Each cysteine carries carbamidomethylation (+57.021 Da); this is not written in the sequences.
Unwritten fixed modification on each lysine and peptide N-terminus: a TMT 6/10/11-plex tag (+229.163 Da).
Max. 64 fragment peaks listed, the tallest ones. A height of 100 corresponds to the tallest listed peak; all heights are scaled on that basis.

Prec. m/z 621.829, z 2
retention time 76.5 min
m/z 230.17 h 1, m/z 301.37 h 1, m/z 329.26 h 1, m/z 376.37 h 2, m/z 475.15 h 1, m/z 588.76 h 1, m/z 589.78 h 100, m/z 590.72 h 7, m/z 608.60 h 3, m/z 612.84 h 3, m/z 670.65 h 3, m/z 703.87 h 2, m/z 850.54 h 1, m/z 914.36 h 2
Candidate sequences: {"VYWM[+15.9949]TAAR": "90%"}
Monoisotopic mass: 1241.6430 Da; Bonds covered: 1 of 7; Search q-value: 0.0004; Stretches of unproven order: Y2-R8
What each peak is:
  329.26 b1
  612.84 p-H2O(2+)

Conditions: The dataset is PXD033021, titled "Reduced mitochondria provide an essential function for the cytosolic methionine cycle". The biological material was derived from Paratrimastix pyriformis. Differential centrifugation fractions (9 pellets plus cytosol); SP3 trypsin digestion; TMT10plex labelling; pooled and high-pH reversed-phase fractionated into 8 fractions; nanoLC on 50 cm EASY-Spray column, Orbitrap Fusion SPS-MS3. Sample details: material: cells; tmt channels: differential centrifugation subcellular fractions (LOPIT). The proteins underwent trypsin digestion. Fragmentation: CID; instrument: Orbitrap Fusion. MS2 resolution: low (0.5 m/z tolerance).